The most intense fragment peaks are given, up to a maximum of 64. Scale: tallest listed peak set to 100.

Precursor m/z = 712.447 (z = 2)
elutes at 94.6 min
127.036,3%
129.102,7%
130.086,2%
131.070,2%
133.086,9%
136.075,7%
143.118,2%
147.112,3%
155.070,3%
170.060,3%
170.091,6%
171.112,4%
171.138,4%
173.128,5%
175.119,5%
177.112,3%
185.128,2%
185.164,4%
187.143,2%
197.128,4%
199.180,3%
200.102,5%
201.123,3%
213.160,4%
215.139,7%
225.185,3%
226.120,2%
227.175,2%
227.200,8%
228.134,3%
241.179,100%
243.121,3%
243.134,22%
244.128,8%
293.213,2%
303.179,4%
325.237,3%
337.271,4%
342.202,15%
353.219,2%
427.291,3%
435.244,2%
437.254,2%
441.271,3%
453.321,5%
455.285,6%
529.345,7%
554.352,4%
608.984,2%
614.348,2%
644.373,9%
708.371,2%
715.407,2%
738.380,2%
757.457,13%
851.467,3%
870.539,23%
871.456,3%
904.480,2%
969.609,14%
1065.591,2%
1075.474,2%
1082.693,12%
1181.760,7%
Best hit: IEVLVLLDLIGAR
Estimated confidence: very high, 99%
Formula: C66H118N16O18
Explained intensity: 37%
Backbone bonds with an ion: 9 of 12
Protein: Glutaminyl-peptide cyclotransferase (QC, Q9VRQ9)
Position in protein: 211-223
Neutral mass: 1422.879 Da
Labelled peaks:
127.036,3% = ?
129.102,7% = ?
130.086,2% = ?
131.070,2% = ?
133.086,9% = ?
136.075,7% = ?
143.118,2% = ?
147.112,3% = ?
155.070,3% = ?
170.060,3% = ?
170.091,6% = ?
171.112,4% = ?
171.138,4% = ?
173.128,5% = ?
175.119,5% = y1
177.112,3% = ?
185.128,2% = ?
185.164,4% = ?
187.143,2% = ?
197.128,4% = ?
199.180,3% = ?
200.102,5% = ?
201.123,3% = ?
213.160,4% = ?
215.139,7% = a2
225.185,3% = ?
226.120,2% = ?
227.175,2% = ?
227.200,8% = ?
228.134,3% = ?
241.179,100% = ?
243.121,3% = ?
243.134,22% = b2
244.128,8% = ?
293.213,2% = ?
303.179,4% = y3
325.237,3% = ?
337.271,4% = ?
342.202,15% = b3
353.219,2% = ?
427.291,3% = a4
435.244,2% = ?
437.254,2% = ?
441.271,3% = internal-EVLV
453.321,5% = ?
455.285,6% = b4
529.345,7% = y5
554.352,4% = b5
608.984,2% = ?
614.348,2% = ?
644.373,9% = y6
708.371,2% = ?
715.407,2% = ?
738.380,2% = ?
757.457,13% = y7
851.467,3% = ?
870.539,23% = y8
871.456,3% = ?
904.480,2% = ?
969.609,14% = y9
1065.591,2% = ?
1075.474,2% = ?
1082.693,12% = y10
1181.760,7% = y11

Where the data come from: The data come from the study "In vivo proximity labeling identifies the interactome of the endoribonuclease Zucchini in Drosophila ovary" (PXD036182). The specimen is from Drosophila melanogaster. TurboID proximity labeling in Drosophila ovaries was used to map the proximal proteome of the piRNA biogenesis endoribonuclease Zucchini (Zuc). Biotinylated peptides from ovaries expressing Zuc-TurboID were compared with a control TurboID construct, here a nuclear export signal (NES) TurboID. Cleavage enzyme: trypsin. The instrument was Orbitrap Eclipse, and the fragmentation method was HCD.